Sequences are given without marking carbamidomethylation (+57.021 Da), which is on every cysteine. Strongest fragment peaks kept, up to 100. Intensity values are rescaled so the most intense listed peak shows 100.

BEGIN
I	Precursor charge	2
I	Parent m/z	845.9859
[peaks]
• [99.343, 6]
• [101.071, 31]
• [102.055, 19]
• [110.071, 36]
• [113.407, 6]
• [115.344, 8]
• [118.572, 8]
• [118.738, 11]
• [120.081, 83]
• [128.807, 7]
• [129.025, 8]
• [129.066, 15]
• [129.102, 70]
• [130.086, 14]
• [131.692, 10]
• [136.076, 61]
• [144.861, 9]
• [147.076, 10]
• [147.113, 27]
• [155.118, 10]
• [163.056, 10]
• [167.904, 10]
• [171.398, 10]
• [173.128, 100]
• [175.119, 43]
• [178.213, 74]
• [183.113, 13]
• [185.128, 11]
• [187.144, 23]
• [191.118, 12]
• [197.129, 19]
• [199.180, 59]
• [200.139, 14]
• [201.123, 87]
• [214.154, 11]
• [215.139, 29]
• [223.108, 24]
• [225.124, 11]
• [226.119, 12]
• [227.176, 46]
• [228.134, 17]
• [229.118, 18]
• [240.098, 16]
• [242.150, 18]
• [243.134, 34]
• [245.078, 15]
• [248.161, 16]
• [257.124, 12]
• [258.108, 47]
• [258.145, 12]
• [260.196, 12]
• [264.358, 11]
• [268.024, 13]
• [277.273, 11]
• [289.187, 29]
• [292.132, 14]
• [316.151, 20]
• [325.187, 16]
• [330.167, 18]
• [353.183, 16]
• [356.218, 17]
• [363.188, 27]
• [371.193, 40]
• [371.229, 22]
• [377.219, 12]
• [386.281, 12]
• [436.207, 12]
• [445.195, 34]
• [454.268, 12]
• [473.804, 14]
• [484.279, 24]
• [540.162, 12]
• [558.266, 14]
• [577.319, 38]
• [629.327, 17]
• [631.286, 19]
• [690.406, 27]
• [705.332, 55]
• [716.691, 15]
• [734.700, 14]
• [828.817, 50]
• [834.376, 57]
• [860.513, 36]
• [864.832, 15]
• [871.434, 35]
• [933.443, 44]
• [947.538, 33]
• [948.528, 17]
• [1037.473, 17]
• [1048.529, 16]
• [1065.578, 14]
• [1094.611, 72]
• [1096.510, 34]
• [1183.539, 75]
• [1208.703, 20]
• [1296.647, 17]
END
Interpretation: ILEQIFSGLLTLN(+0.98)TK - confident, 99%
PTMs: deamidation on N13; Elemental formula: C78H131N17O24; Precursor error: +1.2 ppm; Intensity explained: 32%; Bond coverage: 11 of 14; Precursor neutral mass: 1689.957 Da
Annotated peaks: {"147.11": "y1", "248.16": "y2", "363.19": "y3", "577.32": "y5", "690.41": "y6", "860.51": "y8", "947.54": "y9", "1094.61": "y10", "227.18": "b2", "356.22": "b3", "484.28": "b4", "129.10": "y1-H2O", "130.09": "y1-NH3", "199.18": "a2", "258.15": "int SGL", "292.13": "int FSG", "330.17": "int TLN(+0.98)", "353.18": "int LEQ-H2O", "371.19": "int LEQ", "371.23": "int SGLL", "101.07": "Imm-Q", "102.06": "Imm-E", "120.08": "Imm-F", "948.53": "y9 isotope"}

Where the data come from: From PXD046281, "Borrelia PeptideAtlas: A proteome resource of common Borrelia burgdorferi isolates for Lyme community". Origin (species): Borreliella burgdorferi. Sample details: run type: fraction series; strain: B31-5A4; extract: total proteome, high pH reversed-phase fractionation; fraction: fraction 14.